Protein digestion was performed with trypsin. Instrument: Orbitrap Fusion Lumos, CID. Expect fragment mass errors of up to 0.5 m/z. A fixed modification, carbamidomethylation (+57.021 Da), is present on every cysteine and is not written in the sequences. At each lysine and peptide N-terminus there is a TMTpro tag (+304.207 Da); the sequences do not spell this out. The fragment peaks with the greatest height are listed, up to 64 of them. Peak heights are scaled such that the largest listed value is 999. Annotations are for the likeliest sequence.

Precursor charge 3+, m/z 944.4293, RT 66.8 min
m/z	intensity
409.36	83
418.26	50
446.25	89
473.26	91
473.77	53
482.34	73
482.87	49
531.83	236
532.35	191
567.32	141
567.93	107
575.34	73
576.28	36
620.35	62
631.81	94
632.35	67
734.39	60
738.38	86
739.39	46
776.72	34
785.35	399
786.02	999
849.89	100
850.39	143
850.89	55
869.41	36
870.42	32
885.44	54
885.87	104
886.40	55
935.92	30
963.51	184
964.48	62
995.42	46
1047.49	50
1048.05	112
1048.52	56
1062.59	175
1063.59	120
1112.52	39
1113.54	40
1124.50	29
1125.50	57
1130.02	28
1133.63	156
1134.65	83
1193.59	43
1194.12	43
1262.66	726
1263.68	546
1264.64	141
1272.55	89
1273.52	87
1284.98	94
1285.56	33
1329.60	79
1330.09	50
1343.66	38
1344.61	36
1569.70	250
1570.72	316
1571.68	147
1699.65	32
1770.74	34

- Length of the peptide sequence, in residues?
  Length: 22 residues.

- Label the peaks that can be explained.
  {"446.25": "y4", "575.34": "y5", "738.38": "y6", "869.41": "y7", "1112.52": "y9", "1272.55": "y10", "1343.66": "y11", "1569.70": "y13", "785.35": "y13++", "849.89": "y14++", "885.87": "y15++", "620.35": "b3", "734.39": "b4", "963.51": "b6", "1062.59": "b7", "531.83": "b7++", "1133.63": "b8", "567.32": "b8++", "1262.66": "b9", "631.81": "b9++", "1047.49": "b16++", "1193.59": "b18++", "473.26": "b2-H2O", "576.28": "y5 13C", "739.39": "y6 13C", "964.48": "b6 13C", "1063.59": "b7 13C", "1134.65": "b8 13C", "1263.68": "b9 13C", "1273.52": "y10 13C", "1344.61": "y11 13C"}

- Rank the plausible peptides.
  EGENTQVAEPEACDQMYESLAR - secure, 99%

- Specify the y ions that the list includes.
  y4, y5, y6, y7, y9, y10, y11, y13, y14 and y15.

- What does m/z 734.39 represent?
  The ion observed at m/z 734.39 is b4. It represents the first 4 residues (EGEN), charge 1+.

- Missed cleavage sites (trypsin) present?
  There are none.

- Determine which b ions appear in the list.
  b3, b4, b6, b7, b8, b9, b16 and b18.